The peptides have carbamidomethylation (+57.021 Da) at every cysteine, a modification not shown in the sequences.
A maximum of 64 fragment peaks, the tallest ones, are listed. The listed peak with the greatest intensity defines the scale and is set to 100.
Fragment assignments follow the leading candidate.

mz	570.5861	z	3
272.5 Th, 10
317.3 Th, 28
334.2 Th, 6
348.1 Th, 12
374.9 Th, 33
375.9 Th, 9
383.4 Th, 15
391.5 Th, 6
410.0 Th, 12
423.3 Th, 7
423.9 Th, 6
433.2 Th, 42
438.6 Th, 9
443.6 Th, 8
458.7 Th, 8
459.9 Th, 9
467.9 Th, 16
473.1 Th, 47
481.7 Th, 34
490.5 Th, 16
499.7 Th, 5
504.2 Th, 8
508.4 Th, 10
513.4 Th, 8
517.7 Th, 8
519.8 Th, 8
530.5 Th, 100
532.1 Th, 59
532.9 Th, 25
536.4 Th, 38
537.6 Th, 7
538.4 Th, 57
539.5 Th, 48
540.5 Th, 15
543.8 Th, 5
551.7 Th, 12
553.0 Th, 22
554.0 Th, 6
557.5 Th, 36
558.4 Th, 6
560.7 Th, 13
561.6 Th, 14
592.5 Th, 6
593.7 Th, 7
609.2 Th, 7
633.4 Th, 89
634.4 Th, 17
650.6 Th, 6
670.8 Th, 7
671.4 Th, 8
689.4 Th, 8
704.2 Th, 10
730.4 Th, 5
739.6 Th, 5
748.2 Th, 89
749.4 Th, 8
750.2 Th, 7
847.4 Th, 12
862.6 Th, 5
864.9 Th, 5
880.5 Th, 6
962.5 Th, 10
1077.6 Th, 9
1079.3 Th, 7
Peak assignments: 536.4 [y4] | 633.4 [y5] | 317.3 [y5^2+] | 748.2 [y6] | 374.9 [y6^2+] | 847.4 [y7] | 459.9 [y8^2+] | 508.4 [y9^2+] | 551.7 [y10^2+] | 962.5 [b9] | 481.7 [b9^2+] | 1077.6 [b10] | 730.4 [y6-H2O] | 592.5 [y11-H2O^2+] | 383.4 [b8-H3PO4^2+] | 423.3 [b8-H2O^2+] | 433.2 [b9-H3PO4^2+] | 490.5 [b10-H3PO4^2+] | 530.5 [b10-H2O^2+] | 348.1 [b7-H3PO4^2+ or b6^2+] | 538.4 [precursor-H3PO4^3+] | 537.6 [y4 M+1] | 634.4 [y5 M+1] | 749.4 [y6 M+1]
Candidate: NT[Phospho]GRVSPAVDPPS[Phospho]PR
ID confidence: 50%
Alternatives: NTGRVS[Phospho]PAVDPPS[Phospho]PR (confidence 50%)
Species: Arabidopsis thaliana

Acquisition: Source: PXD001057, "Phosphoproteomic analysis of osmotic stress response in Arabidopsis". The sample is from Arabidopsis thaliana. The study identifies Arabidopsis proteins whose phosphorylation changes quickly after hyperosmotic stress (5 min of 0.3 M mannitol). Discovery runs used reciprocal 15N metabolic labeling, each run mixing a treated and a control sample. SCX fractions of the soluble fraction were TiO2-enriched and analysed on an LTQ Orbitrap; targeted SRM validation was done separately. Sample details: strain: Columbia-0; genotype: wild type; time: 10 d growth, 5 min treatment; medium: modified Murashige and Skoog liquid medium with 1% sucrose; extract: soluble fraction, phosphopeptides enriched by TiO2; fraction: SCX fraction 6. Note that the instrument was LTQ Orbitrap. Fragments were measured at unit resolution, so match them within 0.5 m/z.